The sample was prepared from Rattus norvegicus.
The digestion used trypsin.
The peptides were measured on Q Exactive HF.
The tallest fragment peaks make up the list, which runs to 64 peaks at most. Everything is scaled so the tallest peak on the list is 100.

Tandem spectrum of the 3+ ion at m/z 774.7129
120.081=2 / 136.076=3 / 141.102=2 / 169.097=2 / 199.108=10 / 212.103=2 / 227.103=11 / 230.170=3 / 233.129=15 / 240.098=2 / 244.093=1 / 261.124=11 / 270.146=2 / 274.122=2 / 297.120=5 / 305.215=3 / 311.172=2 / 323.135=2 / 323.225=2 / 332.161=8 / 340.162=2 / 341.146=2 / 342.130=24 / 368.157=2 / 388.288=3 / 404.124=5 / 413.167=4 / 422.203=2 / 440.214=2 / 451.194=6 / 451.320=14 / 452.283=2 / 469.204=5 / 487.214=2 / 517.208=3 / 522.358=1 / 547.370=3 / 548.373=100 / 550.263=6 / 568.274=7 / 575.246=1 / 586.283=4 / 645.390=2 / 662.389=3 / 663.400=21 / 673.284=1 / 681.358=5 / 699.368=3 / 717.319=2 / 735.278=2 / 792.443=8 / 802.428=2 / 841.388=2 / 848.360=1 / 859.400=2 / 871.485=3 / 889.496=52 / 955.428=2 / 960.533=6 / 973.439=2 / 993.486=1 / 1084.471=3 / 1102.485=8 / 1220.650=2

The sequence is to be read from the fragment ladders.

The precursor appears at m/z 774.7129 with charge 3+; its neutral mass is 2321.117 Da.

With water plus a proton (19.018) as the starting point, the y ladder from the C-terminus reads:
y1 451.320: +432.302 = K(+304.21)
y2 548.373: +97.053 = P
y3 663.400: +115.027 = D
y4 792.443: +129.043 = E
y5 889.496: +97.053 = P
y6 960.533: +71.037 = A
y8 1220.650: +260.117 = a gap that fits L/I + M(+15.99), or P + Y (order open)
What remains between the final y ion and the whole peptide (MH+)? 1101.47 = a stretch of undetermined residues

b-ion ladder, read starting at the N-terminus, from a single proton (1.007):
b(n) 487.214: +486.207 = a stretch of undetermined residues
b(n) 586.283: +99.069 = V
b(n) 699.368: +113.085 = L/I
b(n) 859.400: +160.032 = C(+57.02)
b(n) 973.439: +114.039 = a gap consistent with N, or G + G
b(n) 1102.485: +129.046 = E

That gives [486.207]VLC(+57.02)[114.039]E[260.117]APEDPK(+304.21); these steps do not settle the rest. Leu and Ile weigh the same, so both are written L.

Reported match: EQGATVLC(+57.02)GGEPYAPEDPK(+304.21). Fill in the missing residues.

486.207: EQGAT, 486.207 by calculation
114.039: GG, 114.043 by calculation
260.117: PY, 260.116 by calculation
Whole peptide: calculated 2321.117 Da, measured 2321.117.

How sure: very high
Peak annotations: 548.373: y2 | 889.496: y5 | 342.130: int PED | 663.400: y3 | 233.129: int PY-CO | 451.320: y1 | 261.124: int PY | 227.103: int EP | 199.108: int EP-CO | 332.161: int PYA | 792.443: y4 | 1102.485: b11 | 568.274: b6-H2O | 960.533: y6 | 404.124: int C(+57.02)GGE | 297.120: b3-H2O | 681.358: b7-H2O | 469.204: b5-H2O | 586.283: b6 | 413.167: int APED | 1084.471: b11-H2O | 136.076: Y immonium | 305.215: whole tag | 699.368: b7 | 871.485: y5-H2O | 240.098: b2-H2O | 1220.650: y8 | 368.157: b4-H2O | 973.439: b10 | 841.388: b8-H2O | 341.146: int GGEP | 169.097: int AP | 141.102: int AP-CO | 859.400: b8 | 955.428: b10-H2O | 274.122: int LC(+57.02) | 487.214: b5 | 645.390: y3-H2O | 673.284: int PYAPED | 244.093: int GGE